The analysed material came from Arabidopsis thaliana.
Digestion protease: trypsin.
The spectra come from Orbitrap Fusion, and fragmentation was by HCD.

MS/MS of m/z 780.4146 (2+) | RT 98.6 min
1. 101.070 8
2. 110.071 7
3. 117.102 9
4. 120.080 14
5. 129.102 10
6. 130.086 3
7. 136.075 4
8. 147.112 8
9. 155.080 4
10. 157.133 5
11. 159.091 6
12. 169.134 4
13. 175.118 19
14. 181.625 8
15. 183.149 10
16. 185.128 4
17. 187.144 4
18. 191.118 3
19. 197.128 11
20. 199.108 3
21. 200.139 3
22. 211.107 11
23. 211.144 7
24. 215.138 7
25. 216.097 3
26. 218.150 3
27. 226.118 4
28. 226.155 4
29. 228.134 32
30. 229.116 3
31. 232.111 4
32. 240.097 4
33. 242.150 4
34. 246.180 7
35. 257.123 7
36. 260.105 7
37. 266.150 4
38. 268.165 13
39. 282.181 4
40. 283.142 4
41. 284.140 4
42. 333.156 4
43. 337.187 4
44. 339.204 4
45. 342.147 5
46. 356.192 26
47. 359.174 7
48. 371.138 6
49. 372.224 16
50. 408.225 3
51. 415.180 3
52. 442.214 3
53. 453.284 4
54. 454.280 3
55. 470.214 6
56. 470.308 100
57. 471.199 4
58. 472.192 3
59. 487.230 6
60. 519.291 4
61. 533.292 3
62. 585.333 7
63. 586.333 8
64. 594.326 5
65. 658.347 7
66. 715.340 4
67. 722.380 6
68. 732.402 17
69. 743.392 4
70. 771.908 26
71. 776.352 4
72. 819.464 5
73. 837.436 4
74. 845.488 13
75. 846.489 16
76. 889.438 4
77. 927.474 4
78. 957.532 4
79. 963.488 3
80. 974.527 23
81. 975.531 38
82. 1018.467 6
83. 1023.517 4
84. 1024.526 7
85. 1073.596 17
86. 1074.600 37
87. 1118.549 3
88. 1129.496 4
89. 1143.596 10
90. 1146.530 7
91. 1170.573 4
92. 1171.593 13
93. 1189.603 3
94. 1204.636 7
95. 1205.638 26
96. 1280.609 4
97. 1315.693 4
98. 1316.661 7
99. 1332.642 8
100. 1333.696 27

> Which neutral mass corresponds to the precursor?
Evaluating 2 × (m/z − 1.00728) gives 1558.815 Da.

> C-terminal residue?
Arginine, written R.

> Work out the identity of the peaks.
- y1, 175.118
- y4, 470.308
- y5, 585.333
- y6, 732.402
- y7, 845.488
- y8, 974.527
- y9, 1073.596
- y10, 1204.636
- b2, 228.134
- b3, 356.192
- b4, 487.230
- b6, 715.340
- y4-NH3, 453.284
- b2-NH3, 211.107
- a2, 200.139
- precursor-NH3²⁺, 771.908
- int. QMV, 359.174
- imm. Q, 101.070
- imm. F, 120.080

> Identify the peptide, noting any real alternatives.
VQQMVELFDPVVR, probability 99%

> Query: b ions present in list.
b2, b3, b4 and b6.

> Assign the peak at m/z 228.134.
At m/z 228.134: b2, corresponding to the first 2 residues (VQ), charge 1+.

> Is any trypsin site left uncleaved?
No missed sites.